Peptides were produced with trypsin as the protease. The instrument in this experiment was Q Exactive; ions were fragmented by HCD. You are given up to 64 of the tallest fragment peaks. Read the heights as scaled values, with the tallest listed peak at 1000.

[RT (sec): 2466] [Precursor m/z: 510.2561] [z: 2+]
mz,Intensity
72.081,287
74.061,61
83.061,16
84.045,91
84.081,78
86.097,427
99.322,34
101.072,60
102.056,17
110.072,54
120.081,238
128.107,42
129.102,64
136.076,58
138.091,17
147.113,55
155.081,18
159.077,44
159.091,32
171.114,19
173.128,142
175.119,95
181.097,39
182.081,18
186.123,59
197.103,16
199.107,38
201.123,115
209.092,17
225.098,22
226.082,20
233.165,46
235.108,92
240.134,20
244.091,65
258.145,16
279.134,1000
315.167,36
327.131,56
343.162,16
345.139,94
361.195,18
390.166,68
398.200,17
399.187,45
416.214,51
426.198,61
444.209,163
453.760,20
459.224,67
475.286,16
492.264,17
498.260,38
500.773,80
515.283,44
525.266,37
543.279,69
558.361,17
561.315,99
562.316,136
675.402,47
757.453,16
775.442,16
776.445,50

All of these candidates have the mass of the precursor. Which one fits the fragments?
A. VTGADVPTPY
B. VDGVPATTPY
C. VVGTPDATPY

Option A.

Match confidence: 0.99
Labelled peaks:
| m/z | ion |
|---|---|
| 72.08 | immonium V |
| 74.06 | immonium T |
| 136.08 | immonium Y |
| 159.08 | int. TG |
| 171.11 | int. PT-CO |
| 173.13 | a2 |
| 181.10 | int. PT-H2O |
| 182.08 | y1 |
| 199.11 | int. PT |
| 201.12 | b2 |
| 240.13 | b3-H2O |
| 244.09 | int. GAD |
| 258.15 | b3 |
| 279.13 | y2 |
| 343.16 | int. GADV |
| 345.14 | int. TGAD |
| 416.21 | a5 |
| 426.20 | b5-H2O |
| 444.21 | b5 |
| 459.22 | y4-H2O |
| 515.28 | a6 |
| 525.27 | b6-H2O |
| 543.28 | b6 |